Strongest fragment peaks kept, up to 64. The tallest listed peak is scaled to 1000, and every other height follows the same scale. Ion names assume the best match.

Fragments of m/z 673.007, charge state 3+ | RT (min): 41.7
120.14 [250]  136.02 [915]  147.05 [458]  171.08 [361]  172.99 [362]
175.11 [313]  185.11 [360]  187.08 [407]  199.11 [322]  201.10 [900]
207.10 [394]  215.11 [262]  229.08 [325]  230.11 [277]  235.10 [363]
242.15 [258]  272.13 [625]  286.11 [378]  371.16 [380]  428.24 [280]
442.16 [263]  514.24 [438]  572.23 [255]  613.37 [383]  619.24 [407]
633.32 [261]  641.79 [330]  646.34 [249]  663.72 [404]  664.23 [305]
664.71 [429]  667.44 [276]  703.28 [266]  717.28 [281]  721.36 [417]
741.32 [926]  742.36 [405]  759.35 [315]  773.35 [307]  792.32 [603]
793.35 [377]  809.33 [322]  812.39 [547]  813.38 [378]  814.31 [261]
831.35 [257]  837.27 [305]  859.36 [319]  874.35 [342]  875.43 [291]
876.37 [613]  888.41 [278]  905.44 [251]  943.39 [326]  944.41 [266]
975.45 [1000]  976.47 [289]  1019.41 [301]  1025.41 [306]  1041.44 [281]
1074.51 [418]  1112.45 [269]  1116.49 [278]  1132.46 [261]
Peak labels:
ion	m/z
y1 +R	175.11
y2 +P	272.13
y5 +GQG	514.24
y6 +V	613.37
y8 +GA	741.32
y8²⁺	371.16
y9 +A	812.39
y10 +Y	975.45
y11 +V	1074.51
y18²⁺	888.41
b9	943.39
b13²⁺	667.44
b14²⁺ +A	703.28
a2	215.11
a5	572.23
imm(Y)	136.02
y8 isotope	742.36
y10 isotope	976.47
Putative peptide: IEDELGSQAVYAGAVGQGPR
How sure: high
Calculated monoisotopic mass: 2015.9912 Da

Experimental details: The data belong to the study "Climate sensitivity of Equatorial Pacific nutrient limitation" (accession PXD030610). Surface-seawater microbial communities were sampled at five major sites along a tropical Pacific transect running from iron-limited to nitrogen-limited waters, alongside nutrient-addition bioassays and fluorescence measurements. The metaproteomes, focused on Prochlorococcus nutrient-stress and photosystem proteins, were compared across the iron-to-nitrogen limitation transition. The sample: organism: marine plankton community; material: filtered near-surface seawater particles. Protease for the digest: trypsin. The spectra were recorded on Orbitrap Fusion. Fragment tolerance: 0.5 m/z.